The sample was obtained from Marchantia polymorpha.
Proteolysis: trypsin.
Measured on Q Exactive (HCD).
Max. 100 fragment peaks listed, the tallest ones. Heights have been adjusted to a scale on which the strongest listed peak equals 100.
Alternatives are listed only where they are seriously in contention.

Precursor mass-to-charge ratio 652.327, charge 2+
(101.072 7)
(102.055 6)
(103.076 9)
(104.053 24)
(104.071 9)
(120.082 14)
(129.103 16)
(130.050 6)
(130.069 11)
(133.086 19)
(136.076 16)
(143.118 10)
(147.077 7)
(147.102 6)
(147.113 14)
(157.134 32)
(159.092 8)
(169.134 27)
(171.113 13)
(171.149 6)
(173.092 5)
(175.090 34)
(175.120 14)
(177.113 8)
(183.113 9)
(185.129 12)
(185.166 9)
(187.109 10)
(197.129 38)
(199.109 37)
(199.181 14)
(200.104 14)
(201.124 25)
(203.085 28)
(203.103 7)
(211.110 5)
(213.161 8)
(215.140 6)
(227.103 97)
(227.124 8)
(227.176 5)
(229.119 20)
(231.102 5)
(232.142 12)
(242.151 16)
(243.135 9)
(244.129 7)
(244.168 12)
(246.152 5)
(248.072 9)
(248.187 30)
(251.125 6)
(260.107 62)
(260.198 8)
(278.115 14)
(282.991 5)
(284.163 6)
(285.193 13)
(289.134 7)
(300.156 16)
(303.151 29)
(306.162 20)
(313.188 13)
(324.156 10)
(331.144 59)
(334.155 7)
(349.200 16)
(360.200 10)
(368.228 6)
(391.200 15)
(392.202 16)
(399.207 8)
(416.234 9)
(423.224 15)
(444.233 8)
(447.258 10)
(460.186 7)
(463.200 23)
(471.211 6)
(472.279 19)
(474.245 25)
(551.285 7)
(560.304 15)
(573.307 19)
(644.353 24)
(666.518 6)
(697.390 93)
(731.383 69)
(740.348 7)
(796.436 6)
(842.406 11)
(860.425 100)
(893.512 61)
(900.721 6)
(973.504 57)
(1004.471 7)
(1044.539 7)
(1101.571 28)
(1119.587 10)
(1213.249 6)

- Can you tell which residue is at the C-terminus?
  R, that is, arginine.

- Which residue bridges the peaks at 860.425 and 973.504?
  A gap of 113.079 fits leucine or isoleucine (L/I), residue mass 113.084.

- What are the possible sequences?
  MAGAIESAVNQGR
Estimated confidence: 0.99

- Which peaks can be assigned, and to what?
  [(175.120, "y1"), (232.142, "y2"), (360.200, "y3"), (474.245, "y4"), (573.307, "y5"), (644.353, "y6"), (731.383, "y7"), (860.425, "y8"), (973.504, "y9"), (1044.539, "y10"), (1101.571, "y11"), (551.285, "y11++"), (203.085, "b2"), (260.107, "b3"), (331.144, "b4"), (444.233, "b5"), (842.406, "y8-H2O"), (175.090, "a2"), (303.151, "a4"), (416.234, "a5"), (200.104, "internal AGA"), (242.151, "internal GAI"), (313.188, "internal AGAI"), (101.072, "immonium Q"), (102.055, "immonium E"), (104.053, "immonium M")]